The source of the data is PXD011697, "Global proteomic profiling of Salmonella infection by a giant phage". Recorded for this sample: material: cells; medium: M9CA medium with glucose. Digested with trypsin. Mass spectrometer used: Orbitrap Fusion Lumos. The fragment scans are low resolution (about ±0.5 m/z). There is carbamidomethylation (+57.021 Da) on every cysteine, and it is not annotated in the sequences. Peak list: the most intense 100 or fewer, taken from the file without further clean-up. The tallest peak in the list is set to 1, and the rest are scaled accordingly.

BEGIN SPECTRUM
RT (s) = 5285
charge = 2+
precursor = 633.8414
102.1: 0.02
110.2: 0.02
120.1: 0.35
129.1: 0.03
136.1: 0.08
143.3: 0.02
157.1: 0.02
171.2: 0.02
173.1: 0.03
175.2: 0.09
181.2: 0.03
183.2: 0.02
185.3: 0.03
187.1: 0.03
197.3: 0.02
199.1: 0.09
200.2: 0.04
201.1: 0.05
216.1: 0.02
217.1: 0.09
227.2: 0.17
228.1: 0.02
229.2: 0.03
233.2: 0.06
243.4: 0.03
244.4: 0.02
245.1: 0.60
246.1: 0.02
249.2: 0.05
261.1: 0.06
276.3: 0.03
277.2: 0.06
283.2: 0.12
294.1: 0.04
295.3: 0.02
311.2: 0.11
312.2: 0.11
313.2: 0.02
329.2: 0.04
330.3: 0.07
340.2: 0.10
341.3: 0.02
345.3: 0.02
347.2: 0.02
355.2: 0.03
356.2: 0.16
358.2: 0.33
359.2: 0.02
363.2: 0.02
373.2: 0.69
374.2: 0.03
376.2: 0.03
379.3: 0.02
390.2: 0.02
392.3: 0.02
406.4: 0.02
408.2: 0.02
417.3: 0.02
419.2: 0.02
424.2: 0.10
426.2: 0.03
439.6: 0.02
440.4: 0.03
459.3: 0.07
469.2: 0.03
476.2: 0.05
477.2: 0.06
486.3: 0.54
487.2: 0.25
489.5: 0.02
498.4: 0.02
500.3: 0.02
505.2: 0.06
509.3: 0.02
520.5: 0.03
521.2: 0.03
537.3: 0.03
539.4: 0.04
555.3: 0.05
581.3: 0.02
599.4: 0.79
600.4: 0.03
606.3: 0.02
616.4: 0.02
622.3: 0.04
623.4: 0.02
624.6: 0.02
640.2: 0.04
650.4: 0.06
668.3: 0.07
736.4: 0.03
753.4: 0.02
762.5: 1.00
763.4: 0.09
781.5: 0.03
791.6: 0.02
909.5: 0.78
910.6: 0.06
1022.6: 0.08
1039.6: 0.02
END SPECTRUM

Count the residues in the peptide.
Number of residues: 10.

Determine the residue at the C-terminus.
Arginine (R)

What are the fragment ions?
175.2 is y1; 276.3 is y2; 373.2 is y3; 486.3 is y4; 599.4 is y5; 762.5 is y6; 909.5 is y7; 1022.6 is y8; 245.1 is b2; 358.2 is b3; 505.2 is b4; 668.3 is b5; 781.5 is b6; 355.2 is y3-H2O; 356.2 is y3-NH3; 227.2 is b2-H2O; 340.2 is b3-H2O; 650.4 is b5-H2O; 102.1 is a1; 217.1 is a2; 330.3 is a3; 477.2 is a4; 120.1 is immonium F; 136.1 is immonium Y; 359.2 is b3 iso1; 374.2 is y3 iso1; 600.4 is y5 iso1; 910.6 is y7 iso1

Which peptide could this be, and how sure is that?
1. EDIFYLIPTR | high

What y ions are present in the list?
y1, y2, y3, y4, y5, y6, y7 and y8.

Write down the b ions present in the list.
b2, b3, b4, b5 and b6.

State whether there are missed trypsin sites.
No site was missed.